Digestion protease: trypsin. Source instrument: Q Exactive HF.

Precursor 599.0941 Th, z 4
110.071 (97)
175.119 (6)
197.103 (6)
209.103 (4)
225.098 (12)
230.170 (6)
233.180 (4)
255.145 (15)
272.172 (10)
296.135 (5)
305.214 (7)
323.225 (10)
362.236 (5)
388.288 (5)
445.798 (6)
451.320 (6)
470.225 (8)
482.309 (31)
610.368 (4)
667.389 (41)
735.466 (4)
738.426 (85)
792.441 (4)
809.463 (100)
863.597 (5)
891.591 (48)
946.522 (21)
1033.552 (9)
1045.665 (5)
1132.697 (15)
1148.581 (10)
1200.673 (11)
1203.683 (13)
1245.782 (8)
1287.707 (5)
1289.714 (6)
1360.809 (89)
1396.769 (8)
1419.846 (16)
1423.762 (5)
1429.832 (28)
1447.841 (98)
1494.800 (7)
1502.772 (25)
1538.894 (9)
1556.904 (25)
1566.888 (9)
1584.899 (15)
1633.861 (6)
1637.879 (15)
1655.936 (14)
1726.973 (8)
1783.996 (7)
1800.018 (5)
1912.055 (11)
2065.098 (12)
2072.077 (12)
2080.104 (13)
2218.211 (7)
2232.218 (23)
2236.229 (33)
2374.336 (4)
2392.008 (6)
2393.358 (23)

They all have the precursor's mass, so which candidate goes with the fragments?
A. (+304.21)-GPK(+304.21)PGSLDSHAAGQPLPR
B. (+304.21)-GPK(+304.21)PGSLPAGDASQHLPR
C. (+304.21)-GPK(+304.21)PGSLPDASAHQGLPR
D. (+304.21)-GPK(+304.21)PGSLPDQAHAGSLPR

A. Matched b and y ions: 23 for A, 9 for B, 9 for C and 9 for D.

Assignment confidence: 99%
Peak identities: y1 175.12; y2 272.17; y4 482.31; y5 610.37; y6 667.39; y7 738.43; y8 809.46; y9 946.52; y10 1033.55; y11 1148.58; y15 1502.77; b1 362.24; b3 891.59; b5 1045.67; b6 1132.70; b7 1245.78; b8 1360.81; b9 1447.84; b10 1584.90; b11 1655.94; b12 1726.97; b13 1784.00; b14 1912.06; y2-NH3 255.15; y8-NH3 792.44; b9-H2O 1429.83; b10-H2O 1566.89; a3 863.60; a9 1419.85; a10 1556.90; prec 2393.36; SH-CO internal 197.10; HA internal 209.10; SH internal 225.10; SHA internal 296.14; PGSLD internal 470.23; immonium H 110.07; cleaved tag 305.21